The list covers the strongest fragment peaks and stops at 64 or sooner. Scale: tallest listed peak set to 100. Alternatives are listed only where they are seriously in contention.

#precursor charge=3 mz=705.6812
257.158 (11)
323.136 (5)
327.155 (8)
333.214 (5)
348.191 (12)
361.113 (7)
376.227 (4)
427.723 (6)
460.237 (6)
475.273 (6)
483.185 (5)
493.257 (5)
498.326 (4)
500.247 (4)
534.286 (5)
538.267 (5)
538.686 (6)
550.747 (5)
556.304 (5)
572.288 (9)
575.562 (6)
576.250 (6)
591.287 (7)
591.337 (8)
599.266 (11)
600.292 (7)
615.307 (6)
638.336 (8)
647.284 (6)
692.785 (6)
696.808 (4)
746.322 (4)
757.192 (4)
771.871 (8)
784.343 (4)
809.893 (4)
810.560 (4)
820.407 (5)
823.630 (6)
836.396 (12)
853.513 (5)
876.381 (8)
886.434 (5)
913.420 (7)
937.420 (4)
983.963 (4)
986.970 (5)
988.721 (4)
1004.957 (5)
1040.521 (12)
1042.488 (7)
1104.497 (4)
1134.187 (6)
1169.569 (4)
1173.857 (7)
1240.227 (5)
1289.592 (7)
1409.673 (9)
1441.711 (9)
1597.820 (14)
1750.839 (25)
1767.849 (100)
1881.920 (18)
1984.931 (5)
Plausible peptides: {"FSLPGATC[+57.0215]LQGEGQGHLSQK": "90%"}
PTMs: carbamidomethylation on C8
Elemental formula: C90H143N27O30S
Calculated monoisotopic mass: 2114.0215 Da
Precursor mass error: +0.1 ppm
Explained intensity: 32%
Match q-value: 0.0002
Protein match: Gasdermin-D (GSDMD, P57764)
Position in protein: 184-203
Neutral mass: 2114.022 Da
Order taken from the database: F1-L3, P4-A6, C8-Q10, G11-E12, G13-K20
Assignments: 348.19: b3, 427.72: y8(2+), 771.87: y14(2+), 1040.52: y10, 1441.71: y13, 1750.84: y17-NH3, 1767.85: y17

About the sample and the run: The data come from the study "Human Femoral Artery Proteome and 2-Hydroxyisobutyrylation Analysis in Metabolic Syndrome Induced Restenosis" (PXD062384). Sample: Homo sapiens. The peptides come from proteins digested with trypsin. Source instrument: timsTOF Pro. The software merged each recognised isotope cluster into one peak at charge 1.